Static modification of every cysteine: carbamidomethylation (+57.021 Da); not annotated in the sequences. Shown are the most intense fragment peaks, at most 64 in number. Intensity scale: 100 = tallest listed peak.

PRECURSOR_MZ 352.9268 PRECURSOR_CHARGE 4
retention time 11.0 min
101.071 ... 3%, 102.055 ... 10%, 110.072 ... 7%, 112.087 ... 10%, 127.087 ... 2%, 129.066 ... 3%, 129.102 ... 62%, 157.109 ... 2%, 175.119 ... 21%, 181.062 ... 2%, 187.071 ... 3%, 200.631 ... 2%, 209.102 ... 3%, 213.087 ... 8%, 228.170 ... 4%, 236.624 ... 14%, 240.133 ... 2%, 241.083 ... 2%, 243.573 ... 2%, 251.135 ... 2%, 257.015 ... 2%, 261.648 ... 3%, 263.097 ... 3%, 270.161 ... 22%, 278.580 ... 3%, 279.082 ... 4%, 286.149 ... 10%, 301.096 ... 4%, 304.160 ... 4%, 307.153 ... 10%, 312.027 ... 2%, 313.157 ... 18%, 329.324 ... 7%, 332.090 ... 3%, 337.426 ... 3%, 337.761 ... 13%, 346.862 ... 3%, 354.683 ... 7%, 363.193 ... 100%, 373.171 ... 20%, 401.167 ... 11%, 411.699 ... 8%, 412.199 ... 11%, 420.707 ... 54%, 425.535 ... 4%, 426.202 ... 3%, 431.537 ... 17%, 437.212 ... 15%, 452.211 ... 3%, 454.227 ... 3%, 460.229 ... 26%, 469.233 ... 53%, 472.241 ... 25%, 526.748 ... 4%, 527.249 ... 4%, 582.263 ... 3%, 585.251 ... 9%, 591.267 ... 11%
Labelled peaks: 175.119 y1 +R | 270.161 y4++ +HAR | 363.193 y6++ +GE | 420.707 y7++ +D | 469.233 y8++ +P | 313.157 y8+++ | 526.748 y9++ +D | 591.267 y10++ +E | 437.212 y11+++ +K | 228.170 b2 +VK | 472.241 b4 +ED | 236.624 b4++ | 412.199 b11+++ | 157.109 y1-H2O | 261.648 y4-NH3++ | 354.683 y6-NH3++ | 411.699 y7-H2O++ | 460.229 y8-H2O++ | 582.263 y10-H2O++ | 454.227 b4-H2O | 187.071 internal GE | 209.102 internal HA | 213.087 internal DP | 373.171 internal KED | 102.055 immonium E | 110.072 immonium H | 112.087 immonium R-NH3 | 527.249 y9++ iso1
Suggested sequence: VKEDPDGEHARR
Match probability: 90%
Other contenders: none
Mods: none
Calculated monoisotopic mass: 1407.6855 Da
Share of listed intensity explained: 70%
Bonds covered: 8 of 11
Protein's organism: Homo sapiens
Neutral mass: 1407.678 Da
Residues whose order the peaks leave open: G7-E8, H9-R11

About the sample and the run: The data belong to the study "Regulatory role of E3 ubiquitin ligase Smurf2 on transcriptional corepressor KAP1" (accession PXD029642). Sampled organism(s): Homo sapiens. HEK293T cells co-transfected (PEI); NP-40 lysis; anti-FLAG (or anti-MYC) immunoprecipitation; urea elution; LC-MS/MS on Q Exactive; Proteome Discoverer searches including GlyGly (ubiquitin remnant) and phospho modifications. Recorded for this sample: strain: HEK293T; material: cells; genotype: FLAG-KAP1 overexpression. The proteins underwent trypsin digestion. Which instrument and fragmentation? Q Exactive and HCD.